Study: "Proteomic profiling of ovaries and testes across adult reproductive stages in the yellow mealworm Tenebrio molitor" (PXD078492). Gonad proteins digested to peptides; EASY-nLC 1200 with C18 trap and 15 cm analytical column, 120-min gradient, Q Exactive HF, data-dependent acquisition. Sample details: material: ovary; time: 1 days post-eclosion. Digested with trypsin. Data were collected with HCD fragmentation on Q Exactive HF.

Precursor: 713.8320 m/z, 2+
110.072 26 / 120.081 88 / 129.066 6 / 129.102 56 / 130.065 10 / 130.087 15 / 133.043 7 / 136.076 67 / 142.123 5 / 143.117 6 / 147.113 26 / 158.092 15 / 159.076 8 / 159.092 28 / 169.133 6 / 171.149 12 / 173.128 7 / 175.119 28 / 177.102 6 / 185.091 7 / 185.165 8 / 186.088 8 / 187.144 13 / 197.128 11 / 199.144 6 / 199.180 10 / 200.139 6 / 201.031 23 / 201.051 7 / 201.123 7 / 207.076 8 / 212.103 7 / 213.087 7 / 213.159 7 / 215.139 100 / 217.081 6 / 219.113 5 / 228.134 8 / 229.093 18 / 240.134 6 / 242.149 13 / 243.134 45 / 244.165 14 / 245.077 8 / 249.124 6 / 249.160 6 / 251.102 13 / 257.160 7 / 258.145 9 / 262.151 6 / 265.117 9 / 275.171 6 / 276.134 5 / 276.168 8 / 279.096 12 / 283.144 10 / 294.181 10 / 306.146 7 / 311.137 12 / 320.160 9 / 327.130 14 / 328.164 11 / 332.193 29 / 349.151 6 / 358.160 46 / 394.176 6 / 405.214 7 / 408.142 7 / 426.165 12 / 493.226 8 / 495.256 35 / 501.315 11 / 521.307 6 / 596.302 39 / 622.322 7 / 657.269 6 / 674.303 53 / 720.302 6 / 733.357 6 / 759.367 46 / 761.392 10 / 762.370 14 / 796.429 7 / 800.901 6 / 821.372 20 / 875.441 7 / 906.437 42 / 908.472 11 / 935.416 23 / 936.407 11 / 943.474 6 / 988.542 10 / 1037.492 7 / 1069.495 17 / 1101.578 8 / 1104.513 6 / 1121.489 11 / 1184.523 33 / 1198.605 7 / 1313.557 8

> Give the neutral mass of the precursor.
1425.649 Da, obtained as 2 × (m/z − 1.00728).

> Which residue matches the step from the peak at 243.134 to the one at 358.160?
Measured gap 115.026 versus residue mass 115.027: a match to aspartate (D).

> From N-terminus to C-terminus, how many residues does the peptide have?
It contains 11 residues.

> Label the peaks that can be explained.
ion	m/z
y1 +K	147.113
y2 +Q	275.171
y3 +G	332.193
y4 +Y	495.256
y5 +T	596.302
y6 +Y	759.367
y7 +F	906.437
y8 +Y	1069.495
y9 +D	1184.523
y10 +E	1313.557
b2 +LE	243.134
b3 +D	358.160
y1-H2O	129.102
y1-NH3	130.087
y2-H2O	257.160
y2-NH3	258.145
a2	215.139
internal-GQ-CO	158.092
internal-GQ	186.088
internal-ED-CO	217.081
internal-ED	245.077
internal-DY-CO	251.102
internal-YT	265.117
internal-DY	279.096
internal-YF-CO	283.144
internal-YF	311.137
internal-YGQ	349.151
internal-EDY	408.142
internal-DYF	426.165
immonium F	120.081
immonium Y	136.076

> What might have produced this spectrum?
1. LEDYFYTYGQK: 0.99

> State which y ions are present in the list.
y1, y2, y3, y4, y5, y6, y7, y8, y9 and y10.

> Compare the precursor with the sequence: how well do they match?
That is an error of +2.9 ppm, since the calculated m/z is 713.8299.